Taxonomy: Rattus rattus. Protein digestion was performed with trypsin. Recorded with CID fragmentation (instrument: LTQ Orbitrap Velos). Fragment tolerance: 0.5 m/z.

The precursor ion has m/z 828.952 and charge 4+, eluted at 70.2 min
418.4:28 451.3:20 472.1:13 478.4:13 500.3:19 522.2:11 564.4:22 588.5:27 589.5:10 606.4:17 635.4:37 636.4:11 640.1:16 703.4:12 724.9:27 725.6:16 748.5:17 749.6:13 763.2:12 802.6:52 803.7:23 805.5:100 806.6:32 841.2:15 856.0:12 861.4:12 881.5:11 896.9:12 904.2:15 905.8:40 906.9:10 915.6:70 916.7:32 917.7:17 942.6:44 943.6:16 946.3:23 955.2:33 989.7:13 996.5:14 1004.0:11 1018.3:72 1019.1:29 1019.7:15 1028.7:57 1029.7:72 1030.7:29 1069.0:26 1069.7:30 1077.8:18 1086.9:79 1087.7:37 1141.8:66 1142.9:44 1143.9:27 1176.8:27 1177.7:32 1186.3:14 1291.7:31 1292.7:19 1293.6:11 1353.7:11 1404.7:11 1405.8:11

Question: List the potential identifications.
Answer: (+304.21)-ITSPVLIIHGTEDEVIDFSHGLALFER (prob. 99%)

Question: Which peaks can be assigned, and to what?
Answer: 418.4 b(1) | 451.3 y(3) | 564.4 y(4) | 588.5 b(3)-H2O | 589.5 b(3)-H2O M+1 | 606.4 b(3) | 635.4 y(5) | 636.4 y(5) M+1 | 640.1 b(9)²⁺ | 703.4 b(4) or y(12)²⁺ | 748.5 y(6) | 802.6 b(5) | 803.7 b(5) M+1 | 805.5 y(7) | 806.6 y(7) M+1 | 841.2 b(13)²⁺ | 905.8 b(14)²⁺ | 915.6 b(6) | 916.7 b(6) M+1 | 942.6 y(8) | 943.6 y(8) M+1 | 946.3 b(15)-H2O²⁺ | 955.2 b(15)²⁺ | 989.7 y(17)²⁺ | 1018.3 y(18)²⁺ | 1028.7 b(7) | 1029.7 y(9) | 1030.7 y(9) M+1 | 1086.9 y(19)²⁺ | 1141.8 b(8) | 1176.8 y(10) | 1186.3 b(19)²⁺ | 1291.7 y(11) | 1292.7 y(11) M+1 | 1404.7 y(12) | 1405.8 y(12) M+1

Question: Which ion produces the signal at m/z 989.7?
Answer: m/z 989.7 is assigned as y(17)²⁺, that is, the last 17 residues (TEDEVIDFSHGLALFER), charge 2+.

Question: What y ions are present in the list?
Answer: y3, y4, y5, y6, y7, y8, y9, y10, y11, y12, y17, y18 and y19.